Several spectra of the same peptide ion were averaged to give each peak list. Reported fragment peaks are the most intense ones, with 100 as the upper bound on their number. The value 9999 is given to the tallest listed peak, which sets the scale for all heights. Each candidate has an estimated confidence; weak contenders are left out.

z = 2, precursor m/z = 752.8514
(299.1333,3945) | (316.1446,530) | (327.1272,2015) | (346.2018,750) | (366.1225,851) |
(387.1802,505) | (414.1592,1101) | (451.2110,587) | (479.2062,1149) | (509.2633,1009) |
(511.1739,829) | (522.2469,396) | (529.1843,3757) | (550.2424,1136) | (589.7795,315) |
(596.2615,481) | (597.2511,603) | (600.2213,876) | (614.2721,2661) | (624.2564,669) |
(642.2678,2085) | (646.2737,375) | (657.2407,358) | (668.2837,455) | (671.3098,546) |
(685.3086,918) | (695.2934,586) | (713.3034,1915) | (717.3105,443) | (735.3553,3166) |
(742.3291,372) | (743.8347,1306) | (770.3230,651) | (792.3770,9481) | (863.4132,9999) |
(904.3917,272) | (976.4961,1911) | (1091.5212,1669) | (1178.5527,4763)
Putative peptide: YYSDIAGPEYAQK - 99%
Molecular formula: C69H97N15O23
Intensity explained: 91%
Backbone bonds with an ion: 9 of 12
Order not fixed by the main ion series: P8-E9, A11-K13
Interpreted peaks: {"346.2018": "y3", "509.2633": "y4", "735.3553": "y6", "792.3770": "y7", "863.4132": "y8", "976.4961": "y9", "1091.5212": "y10", "1178.5527": "y11", "589.7795": "y11 2+", "671.3098": "y12 2+", "327.1272": "b2", "414.1592": "b3", "529.1843": "b4", "642.2678": "b5", "713.3034": "b6", "770.3230": "b7", "511.1739": "b4-H2O", "624.2564": "b5-H2O", "695.2934": "b6-H2O", "299.1333": "a2", "614.2721": "a5", "685.3086": "a6", "742.3291": "a7", "743.8347": "precursor-H2O 2+", "316.1446": "internal-SDI", "366.1225": "internal-YSD", "387.1802": "internal-SDIA", "479.2062": "internal-YSDI"}

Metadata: The sample derives from Zea mays. Fragmentation used: CID.